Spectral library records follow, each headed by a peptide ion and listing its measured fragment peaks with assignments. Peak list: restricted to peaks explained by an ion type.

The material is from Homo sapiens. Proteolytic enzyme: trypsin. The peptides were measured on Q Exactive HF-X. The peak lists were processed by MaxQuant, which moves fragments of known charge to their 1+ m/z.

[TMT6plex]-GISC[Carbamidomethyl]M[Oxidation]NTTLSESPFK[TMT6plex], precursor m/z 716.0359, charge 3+
102.055	7	immonium E
120.081	15	immonium F
133.043	5	immonium C(cam)
157.098	6	internal-SP-CO
167.082	5	internal-SP-H2O
185.093	15	internal-SP
189.088	5	internal-SE-CO
198.088	6	internal-NT-H2O
199.072	6	internal-SE-H2O
201.124	5	internal-IS
216.098	7	internal-NT
217.082	9	internal-SE
230.171	100	intact tag
262.087	5	internal-M[Oxidation]N
287.195	6	b1
372.282	6	a2
376.277	67	y1
400.277	19	b2
487.309	20	b3
523.346	30	y2
619.347	7	a4
620.399	86	y3
629.329	7	b4-H2O
647.341	29	b4
707.432	39	y4
730.378	6	b5-CH4SO
794.376	17	b5
836.475	7	y5
844.422	18	b6-CH4SO
908.420	12	b6
923.506	19	y6
945.469	8	b7-CH4SO
991.459	20	b7-H2O
1036.594	5	y7
1092.503	18	b8-H2O
Conf.: almost certain